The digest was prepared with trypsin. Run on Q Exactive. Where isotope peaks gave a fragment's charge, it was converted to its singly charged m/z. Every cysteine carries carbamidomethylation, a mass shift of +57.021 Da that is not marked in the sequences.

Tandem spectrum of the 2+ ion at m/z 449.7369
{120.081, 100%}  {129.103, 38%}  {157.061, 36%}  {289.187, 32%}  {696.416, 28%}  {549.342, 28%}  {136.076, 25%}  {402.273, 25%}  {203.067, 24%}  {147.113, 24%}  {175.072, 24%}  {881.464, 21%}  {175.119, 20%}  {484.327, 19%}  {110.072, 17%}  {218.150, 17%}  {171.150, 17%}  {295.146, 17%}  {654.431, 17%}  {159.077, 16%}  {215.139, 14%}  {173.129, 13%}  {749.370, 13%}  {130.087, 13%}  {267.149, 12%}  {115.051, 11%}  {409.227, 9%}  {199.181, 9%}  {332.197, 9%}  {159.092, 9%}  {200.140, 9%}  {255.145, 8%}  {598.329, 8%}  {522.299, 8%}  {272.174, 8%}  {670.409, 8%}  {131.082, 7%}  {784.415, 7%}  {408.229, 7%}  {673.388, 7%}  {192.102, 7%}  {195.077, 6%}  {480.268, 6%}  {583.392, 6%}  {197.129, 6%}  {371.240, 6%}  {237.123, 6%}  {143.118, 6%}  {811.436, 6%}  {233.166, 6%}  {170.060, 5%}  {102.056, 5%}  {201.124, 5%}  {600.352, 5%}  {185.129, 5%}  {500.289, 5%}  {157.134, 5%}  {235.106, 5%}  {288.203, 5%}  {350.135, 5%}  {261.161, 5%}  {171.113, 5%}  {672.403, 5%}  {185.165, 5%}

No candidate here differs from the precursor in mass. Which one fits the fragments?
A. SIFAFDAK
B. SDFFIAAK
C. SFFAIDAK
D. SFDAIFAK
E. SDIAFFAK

Answer: B
Count of matched b and y ions: 4 for A, 9 for B, 4 for C, 6 for D and 5 for E.

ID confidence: near certain
Fragment assignments: {"147.113": "y1", "218.150": "y2", "289.187": "y3", "402.273": "y4", "549.342": "y5", "696.416": "y6", "811.436": "y7", "203.067": "b2", "350.135": "b3", "129.103": "y1-H2O", "130.087": "y1-NH3", "200.140": "y2-H2O", "201.124": "y2-NH3", "175.072": "a2", "332.197": "int. FIA", "408.229": "int. FFI", "120.081": "imm F"}